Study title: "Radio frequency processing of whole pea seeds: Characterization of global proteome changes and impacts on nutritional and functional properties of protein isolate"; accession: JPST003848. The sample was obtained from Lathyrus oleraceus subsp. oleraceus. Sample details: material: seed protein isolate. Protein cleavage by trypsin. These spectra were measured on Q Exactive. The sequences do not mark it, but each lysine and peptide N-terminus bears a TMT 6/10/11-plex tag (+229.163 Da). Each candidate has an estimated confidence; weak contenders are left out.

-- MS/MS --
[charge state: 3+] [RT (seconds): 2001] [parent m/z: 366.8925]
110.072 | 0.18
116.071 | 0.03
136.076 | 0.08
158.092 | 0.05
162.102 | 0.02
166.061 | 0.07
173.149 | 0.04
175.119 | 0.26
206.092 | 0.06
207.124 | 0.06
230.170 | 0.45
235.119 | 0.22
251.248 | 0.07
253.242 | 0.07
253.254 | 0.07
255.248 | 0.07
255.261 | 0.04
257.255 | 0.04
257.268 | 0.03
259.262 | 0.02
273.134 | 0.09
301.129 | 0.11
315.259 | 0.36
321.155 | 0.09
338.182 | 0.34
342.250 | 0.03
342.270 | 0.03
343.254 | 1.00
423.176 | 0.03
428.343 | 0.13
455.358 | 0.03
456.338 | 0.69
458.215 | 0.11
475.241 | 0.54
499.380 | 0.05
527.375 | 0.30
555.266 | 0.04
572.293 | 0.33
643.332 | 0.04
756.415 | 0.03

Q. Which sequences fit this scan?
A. LLAPHYR 0.99

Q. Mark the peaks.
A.
b1 343.25
b2 456.34
y3 475.24
tag ion 230.17
a1 315.26
y2 338.18
y4 572.29
b3 527.38
y1 175.12
int. PH 235.12
immonium H 110.07
a2 428.34
int. HY 301.13
y3-NH3 458.22
int. HY-CO 273.13
y2-NH3 321.16
immonium Y 136.08
int. PH-CO 207.12
a3 499.38
y1-NH3 158.09
y5 643.33
y4-NH3 555.27
y6 756.42

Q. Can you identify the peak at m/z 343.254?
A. Ion: b1. m/z: 343.254. Corresponds to the first residue (L), charge 1+.

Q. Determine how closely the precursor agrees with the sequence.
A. Calculated m/z 366.8922 implies an error of +0.7 ppm.